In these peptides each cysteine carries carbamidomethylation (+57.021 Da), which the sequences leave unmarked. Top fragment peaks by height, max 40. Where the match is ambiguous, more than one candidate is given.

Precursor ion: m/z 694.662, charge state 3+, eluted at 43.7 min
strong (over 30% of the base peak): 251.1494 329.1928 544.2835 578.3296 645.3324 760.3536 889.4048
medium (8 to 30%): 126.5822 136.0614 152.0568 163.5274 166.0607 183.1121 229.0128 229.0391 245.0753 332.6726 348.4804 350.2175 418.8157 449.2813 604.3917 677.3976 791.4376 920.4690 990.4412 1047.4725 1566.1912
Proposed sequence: LHVVEVNEDGTEDTSQPGR
ID confidence: high
Not ruled out: -
Elemental formula: C85H136N26O35; Calculated monoisotopic mass: 2080.9661 Da; From protein: T-box brain protein 1 (TBR1, Q16650); Taxon: Homo sapiens; Measured neutral mass: 2080.964 Da
Ion assignments:
y3	329.1928
y5	544.2835
y6	645.3324
y7	760.3536
y8	889.4048
y9	990.4412
y10	1047.4725
b2	251.1494
b3	350.2175
b4	449.2813
b5	578.3296
b6	677.3976
b7	791.4376
b8	920.4690
internal ED	245.0753

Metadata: This one is from Homo sapiens. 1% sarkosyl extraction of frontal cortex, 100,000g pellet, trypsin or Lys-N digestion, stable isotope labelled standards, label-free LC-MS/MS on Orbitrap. Sample details: material: frontal cortex; clinical group: Alzheimer's disease. Digestion protease: trypsin. Instrument: Orbitrap Eclipse, HCD.